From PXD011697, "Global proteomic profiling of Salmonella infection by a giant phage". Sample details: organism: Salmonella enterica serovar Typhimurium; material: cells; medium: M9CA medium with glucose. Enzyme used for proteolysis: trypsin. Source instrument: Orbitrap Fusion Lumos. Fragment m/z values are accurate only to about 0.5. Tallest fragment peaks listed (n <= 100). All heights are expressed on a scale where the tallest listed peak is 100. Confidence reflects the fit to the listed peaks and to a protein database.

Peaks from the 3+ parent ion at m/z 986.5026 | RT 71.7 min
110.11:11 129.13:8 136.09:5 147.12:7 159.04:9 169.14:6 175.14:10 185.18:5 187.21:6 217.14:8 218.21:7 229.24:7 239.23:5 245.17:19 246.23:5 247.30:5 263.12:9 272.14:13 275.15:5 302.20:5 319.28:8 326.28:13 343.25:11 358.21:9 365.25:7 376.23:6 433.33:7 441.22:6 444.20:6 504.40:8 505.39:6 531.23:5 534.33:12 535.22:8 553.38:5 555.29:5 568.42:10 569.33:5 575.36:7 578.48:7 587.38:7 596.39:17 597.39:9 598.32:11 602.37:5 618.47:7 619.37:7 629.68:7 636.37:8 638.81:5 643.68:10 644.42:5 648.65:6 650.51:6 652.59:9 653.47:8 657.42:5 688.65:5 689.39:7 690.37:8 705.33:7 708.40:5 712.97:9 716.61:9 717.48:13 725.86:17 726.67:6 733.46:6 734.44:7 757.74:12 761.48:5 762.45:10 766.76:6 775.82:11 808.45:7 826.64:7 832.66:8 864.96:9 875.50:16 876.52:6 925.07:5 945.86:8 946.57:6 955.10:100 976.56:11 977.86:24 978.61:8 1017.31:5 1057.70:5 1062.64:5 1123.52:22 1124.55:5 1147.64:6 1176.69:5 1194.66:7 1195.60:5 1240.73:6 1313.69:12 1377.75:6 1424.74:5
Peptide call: QVHASIKPVETLFVVDAM[Oxidation]TGQDAANTAK (confident)
Chemical formula: C128H209N35O43S; Precursor error: -3.5 ppm; Explained intensity: 24%; Bonds covered: 15 of 27; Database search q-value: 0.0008; Neutral mass: 2956.486 Da; Residues whose order the peaks leave open: Q1-H3, A4-I6, K7-L12, V15-D16, G20-Q21, T26-A27
Assigned peaks:
  1123.52 y11
  725.86 b13^2+
  875.50 y9
  976.56 y10
  110.11 imm H
  775.82 b14^2+
  652.59 b12^2+
  217.14 y4^2+
  636.37 b6
  504.40 y5
  690.37 y7
  129.13 y1-H2O
  319.28 y3
  618.47 b6-H2O
  147.12 y1
  575.36 y6
  365.25 b3
  1194.66 y12
  433.33 y4
  876.52 y9 isotope
  1124.55 y11 isotope
  302.20 y3-NH3
  1195.60 y12 isotope
  1176.69 y12-H2O